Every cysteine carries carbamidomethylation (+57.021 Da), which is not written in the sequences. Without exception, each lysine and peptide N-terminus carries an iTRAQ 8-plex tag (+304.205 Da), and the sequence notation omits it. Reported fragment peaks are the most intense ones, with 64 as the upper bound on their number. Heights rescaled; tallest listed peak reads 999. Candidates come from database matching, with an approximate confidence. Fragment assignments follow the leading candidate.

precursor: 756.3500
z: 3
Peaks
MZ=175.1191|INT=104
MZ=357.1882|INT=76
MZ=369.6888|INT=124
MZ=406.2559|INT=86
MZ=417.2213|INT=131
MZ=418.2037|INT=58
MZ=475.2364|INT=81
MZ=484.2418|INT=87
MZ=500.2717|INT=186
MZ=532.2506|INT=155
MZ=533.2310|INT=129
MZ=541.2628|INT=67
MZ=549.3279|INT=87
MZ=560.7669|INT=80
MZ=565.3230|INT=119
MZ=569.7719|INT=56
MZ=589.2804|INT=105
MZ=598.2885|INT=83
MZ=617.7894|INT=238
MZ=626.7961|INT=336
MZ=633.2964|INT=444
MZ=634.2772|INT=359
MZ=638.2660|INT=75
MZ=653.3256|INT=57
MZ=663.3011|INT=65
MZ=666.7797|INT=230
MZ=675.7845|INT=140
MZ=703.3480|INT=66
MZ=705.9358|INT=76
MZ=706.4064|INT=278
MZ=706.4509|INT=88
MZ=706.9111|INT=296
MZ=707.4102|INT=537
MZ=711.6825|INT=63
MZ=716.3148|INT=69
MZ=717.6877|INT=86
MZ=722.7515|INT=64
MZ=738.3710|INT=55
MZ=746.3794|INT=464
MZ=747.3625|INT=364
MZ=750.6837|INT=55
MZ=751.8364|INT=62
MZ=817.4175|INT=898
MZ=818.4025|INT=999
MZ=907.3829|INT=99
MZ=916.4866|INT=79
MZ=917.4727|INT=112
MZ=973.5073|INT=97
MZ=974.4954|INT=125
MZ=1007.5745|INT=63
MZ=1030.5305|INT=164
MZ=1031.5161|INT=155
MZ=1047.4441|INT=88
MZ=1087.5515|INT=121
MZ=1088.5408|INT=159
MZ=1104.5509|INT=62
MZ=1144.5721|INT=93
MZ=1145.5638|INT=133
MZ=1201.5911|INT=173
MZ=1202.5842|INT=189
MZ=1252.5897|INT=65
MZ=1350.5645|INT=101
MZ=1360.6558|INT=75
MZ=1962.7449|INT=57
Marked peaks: no ion series assigned
Possible peptides: none found

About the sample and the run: Organism(s): Phaeodactylum tricornutum. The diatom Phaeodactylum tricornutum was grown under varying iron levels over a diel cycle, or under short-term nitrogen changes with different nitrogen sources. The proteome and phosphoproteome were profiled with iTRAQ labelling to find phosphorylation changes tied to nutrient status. Experimental condition: material: cells; fraction: fraction 2. Spectra from LTQ Orbitrap Velos.